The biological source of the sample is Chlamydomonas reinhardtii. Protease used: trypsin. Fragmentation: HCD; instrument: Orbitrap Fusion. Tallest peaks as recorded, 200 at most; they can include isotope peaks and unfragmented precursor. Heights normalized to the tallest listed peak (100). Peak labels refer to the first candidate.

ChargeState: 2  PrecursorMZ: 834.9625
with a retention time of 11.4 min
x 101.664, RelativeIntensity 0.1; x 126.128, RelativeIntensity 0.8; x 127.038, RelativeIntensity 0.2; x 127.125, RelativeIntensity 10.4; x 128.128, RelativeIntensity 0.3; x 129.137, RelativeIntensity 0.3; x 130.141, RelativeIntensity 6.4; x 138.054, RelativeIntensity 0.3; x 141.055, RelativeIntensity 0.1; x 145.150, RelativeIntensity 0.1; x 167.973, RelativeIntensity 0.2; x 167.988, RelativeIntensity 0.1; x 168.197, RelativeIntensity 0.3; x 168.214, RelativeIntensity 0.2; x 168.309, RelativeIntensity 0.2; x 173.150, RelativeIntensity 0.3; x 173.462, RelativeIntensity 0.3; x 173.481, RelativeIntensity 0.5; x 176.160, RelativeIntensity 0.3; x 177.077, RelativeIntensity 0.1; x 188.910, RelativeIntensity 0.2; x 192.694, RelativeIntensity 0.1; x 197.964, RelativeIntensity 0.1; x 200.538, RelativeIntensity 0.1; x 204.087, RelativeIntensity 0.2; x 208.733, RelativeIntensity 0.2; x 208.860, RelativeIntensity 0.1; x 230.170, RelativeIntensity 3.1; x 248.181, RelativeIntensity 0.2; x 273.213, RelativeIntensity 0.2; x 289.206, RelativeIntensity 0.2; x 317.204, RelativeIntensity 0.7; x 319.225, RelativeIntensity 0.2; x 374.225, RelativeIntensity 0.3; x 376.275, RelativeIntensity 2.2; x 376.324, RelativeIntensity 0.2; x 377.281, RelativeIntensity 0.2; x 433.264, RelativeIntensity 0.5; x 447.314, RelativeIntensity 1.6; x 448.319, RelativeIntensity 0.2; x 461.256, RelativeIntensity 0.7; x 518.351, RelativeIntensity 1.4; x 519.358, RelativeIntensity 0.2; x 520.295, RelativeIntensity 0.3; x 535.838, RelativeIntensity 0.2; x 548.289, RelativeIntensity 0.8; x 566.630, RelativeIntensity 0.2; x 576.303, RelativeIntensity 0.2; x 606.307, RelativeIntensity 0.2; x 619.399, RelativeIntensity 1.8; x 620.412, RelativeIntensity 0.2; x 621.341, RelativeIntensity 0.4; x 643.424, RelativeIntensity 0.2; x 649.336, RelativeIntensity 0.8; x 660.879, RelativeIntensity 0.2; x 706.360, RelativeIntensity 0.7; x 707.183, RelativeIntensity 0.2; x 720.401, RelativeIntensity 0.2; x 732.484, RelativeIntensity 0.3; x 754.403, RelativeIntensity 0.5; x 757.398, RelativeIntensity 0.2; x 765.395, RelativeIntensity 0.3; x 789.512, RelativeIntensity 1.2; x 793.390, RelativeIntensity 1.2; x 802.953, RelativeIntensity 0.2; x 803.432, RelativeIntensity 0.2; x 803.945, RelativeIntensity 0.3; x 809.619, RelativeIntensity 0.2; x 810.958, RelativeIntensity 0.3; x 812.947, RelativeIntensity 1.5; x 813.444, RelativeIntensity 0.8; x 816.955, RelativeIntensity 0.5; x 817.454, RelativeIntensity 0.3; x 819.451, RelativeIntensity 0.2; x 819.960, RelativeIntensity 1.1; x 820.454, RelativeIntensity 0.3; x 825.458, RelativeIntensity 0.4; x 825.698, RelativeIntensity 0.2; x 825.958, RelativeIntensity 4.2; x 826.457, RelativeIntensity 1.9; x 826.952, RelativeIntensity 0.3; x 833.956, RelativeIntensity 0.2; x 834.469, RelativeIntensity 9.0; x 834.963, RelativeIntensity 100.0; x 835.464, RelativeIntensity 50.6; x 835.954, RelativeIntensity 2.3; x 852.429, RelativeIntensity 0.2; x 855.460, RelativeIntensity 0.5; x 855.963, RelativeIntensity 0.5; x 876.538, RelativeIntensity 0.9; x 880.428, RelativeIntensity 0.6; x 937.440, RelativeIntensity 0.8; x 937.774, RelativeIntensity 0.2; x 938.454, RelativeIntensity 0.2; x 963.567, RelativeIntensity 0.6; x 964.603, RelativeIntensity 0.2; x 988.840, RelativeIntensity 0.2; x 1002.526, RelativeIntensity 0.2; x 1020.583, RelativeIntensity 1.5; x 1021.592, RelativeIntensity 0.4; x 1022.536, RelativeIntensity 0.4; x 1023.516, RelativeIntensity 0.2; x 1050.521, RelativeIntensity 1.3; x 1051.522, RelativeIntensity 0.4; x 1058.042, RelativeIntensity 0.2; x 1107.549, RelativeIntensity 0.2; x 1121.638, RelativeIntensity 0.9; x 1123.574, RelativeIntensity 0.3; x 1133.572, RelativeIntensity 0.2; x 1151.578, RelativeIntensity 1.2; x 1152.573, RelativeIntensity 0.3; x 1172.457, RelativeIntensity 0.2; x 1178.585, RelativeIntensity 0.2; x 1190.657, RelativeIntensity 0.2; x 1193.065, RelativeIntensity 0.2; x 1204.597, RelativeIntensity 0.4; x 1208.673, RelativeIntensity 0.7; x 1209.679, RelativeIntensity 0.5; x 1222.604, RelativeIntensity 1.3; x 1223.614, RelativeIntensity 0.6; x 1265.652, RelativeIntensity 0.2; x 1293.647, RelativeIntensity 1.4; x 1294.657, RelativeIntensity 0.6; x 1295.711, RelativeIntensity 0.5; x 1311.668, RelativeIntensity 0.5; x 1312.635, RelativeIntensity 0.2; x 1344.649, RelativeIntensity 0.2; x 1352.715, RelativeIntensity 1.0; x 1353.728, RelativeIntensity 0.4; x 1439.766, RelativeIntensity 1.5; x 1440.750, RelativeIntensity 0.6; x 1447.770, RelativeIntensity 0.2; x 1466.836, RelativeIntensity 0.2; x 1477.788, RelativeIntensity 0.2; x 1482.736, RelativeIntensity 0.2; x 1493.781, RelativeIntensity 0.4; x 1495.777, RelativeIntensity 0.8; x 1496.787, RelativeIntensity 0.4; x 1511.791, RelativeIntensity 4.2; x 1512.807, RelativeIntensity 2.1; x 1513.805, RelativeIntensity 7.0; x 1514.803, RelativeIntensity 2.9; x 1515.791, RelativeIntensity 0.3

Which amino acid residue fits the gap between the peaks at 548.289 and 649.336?
The observed gap, 101.047, agrees with the residue mass of threonine (T), 101.048.

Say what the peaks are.
376.275 → y1 +K(+229.16)
447.314 → y2 +A
518.351 → y3 +A
619.399 → y4 +T
732.484 → y5 +L
789.512 → y6 +G
876.538 → y7 +S
963.567 → y8 +S
1020.583 → y9 +G
1121.638 → y10 +T
1208.673 → y11 +S
1295.711 → y12 +S
1352.715 → y13 +G
317.204 → b1 +(+229.16)-S
374.225 → b2 +G
461.256 → b3 +S
548.289 → b4 +S
649.336 → b5 +T
706.360 → b6 +G
793.390 → b7 +S
880.428 → b8 +S
937.440 → b9 +G
1050.521 → b10 +L
1151.578 → b11 +T
1222.604 → b12 +A
1293.647 → b13 +A
1190.657 → y11-H2O
1133.572 → b11-H2O
1204.597 → b12-H2O
289.206 → a1
433.264 → a3
520.295 → a4
621.341 → a5
765.395 → a7
852.429 → a8
1022.536 → a10
1123.574 → a11
1265.652 → a13
825.958 → parent-H2O++
834.963 → parent++
230.170 → intact tag
126.128 → reporter
127.125 → reporter
128.128 → reporter
129.137 → reporter
130.141 → reporter
377.281 → y1 M+1
448.319 → y2 M+1
519.358 → y3 M+1
826.457 → parent-H2O++ M+1
826.952 → parent-H2O++ M+2
835.464 → parent++ M+1
1021.592 → y9 M+1
1051.522 → b10 M+1
1152.573 → b11 M+1
1209.679 → y11 M+1
1223.614 → b12 M+1
1294.657 → b13 M+1
1353.728 → y13 M+1

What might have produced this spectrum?
(+229.16)-SGSSTGSSGLTAAK(+229.16)
Assignment confidence: almost certain, 99%

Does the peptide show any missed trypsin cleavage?
Zero.